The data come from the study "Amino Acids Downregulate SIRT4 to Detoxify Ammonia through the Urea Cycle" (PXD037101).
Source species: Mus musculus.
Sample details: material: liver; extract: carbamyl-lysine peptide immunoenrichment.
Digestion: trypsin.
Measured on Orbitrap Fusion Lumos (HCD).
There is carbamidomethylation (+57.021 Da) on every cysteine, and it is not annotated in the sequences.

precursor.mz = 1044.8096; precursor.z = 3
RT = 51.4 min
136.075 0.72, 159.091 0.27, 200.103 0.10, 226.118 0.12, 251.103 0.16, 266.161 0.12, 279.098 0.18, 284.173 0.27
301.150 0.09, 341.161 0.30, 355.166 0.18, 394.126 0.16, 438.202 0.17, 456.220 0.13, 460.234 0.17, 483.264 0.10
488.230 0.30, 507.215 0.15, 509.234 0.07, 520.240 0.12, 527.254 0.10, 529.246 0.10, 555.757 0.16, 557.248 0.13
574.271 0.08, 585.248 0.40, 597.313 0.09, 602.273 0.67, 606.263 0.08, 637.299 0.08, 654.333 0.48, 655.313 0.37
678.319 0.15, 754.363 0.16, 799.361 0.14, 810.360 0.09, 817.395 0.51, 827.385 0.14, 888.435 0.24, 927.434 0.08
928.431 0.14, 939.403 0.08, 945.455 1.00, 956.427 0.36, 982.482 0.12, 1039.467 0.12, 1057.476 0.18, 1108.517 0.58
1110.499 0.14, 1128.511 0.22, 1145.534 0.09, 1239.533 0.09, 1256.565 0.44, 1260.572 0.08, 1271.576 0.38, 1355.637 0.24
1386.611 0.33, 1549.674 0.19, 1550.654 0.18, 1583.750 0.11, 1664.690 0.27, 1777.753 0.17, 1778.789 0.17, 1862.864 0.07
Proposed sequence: PGWFNPQETAQVLDYDYYGAYGNQAHK (confident)
Protein match: Sarcosine dehydrogenase, mitochondrial (Sardh, Q99LB7); Position in protein: 509-535; Species: Mus musculus; Precursor neutral mass: 3131.407 Da; Residues whose order the peaks leave open: P1-W3, P6-Q7, Q24-A25, H26-K27
What each peak is: imm(Y) 136.075, imm(W) 159.091, internal-AQ 200.103, internal-PQ 226.118, internal-DY-CO 251.103, y2-H2O 266.161, internal-DY 279.098, y2 284.173, internal-TAQ 301.150, b3 341.161, internal-DYD 394.126, a4 460.234, y4 483.264, b4 488.230, b5-NH3 585.248, y5 597.313, b5 602.273, y6 654.333, b7-NH3 810.360, y7 817.395, b7 827.385, y8 888.435, y9-NH3 928.431, b8-NH3 939.403, y9 945.455, b8 956.427, b9-H2O 1039.467, b9 1057.476, y10 1108.517, b10-H2O 1110.499, b10 1128.511, b11-NH3 1239.533, b11 1256.565, y11 1271.576, b12 1355.637, y12 1386.611, y13 1549.674, b14 1583.750, y14 1664.690